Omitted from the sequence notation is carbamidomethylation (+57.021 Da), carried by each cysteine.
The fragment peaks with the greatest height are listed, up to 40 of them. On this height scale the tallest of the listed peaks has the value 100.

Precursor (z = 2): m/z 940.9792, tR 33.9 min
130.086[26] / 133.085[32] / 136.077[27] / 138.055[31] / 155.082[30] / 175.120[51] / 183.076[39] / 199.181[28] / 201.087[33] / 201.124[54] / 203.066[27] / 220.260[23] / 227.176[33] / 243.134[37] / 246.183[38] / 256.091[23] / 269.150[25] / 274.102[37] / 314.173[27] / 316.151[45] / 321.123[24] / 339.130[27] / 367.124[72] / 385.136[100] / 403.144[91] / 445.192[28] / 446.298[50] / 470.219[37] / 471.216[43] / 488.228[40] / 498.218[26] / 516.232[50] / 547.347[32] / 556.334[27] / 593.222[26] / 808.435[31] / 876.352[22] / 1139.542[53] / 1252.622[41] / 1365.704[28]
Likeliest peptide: EASDIILTDDNFTSIVK (high)
Modifications: none | Calculated mass: 1879.9415 Da | Intensity explained: 58% | Cleavages seen: 8 of 16 | Stretches of unproven order: E1-A2, S3-D4, T8-F12, S14-I15, V16-K17
Annotation: 130.086 (y1-NH3), 183.076 (b2-H2O), 199.181 (int. II-CO), 201.087 (b2), 201.124 (int. SI), 203.066 (int. SD), 227.176 (int. II), 246.183 (y2), 256.091 (int. ASD-H2O), 274.102 (int. ASD), 316.151 (int. SDI), 385.136 (b4-H2O), 403.144 (b4), 445.192 (int. LTDD), 446.298 (y4), 498.218 (b5-H2O), 516.232 (b5), 547.347 (y5), 1139.542 (y10), 1252.622 (y11), 1365.704 (y12)

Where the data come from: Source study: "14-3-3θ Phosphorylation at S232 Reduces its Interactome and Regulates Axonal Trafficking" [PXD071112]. The sample comes from Mus musculus. Sample conditions: material: cerebral cortex; genotype: Cre control; sex: female; time: 3 months of age; extract: anti-14-3-3θ immunoprecipitation. Proteins were digested with trypsin. Run on LTQ Orbitrap Velos, fragmented with HCD.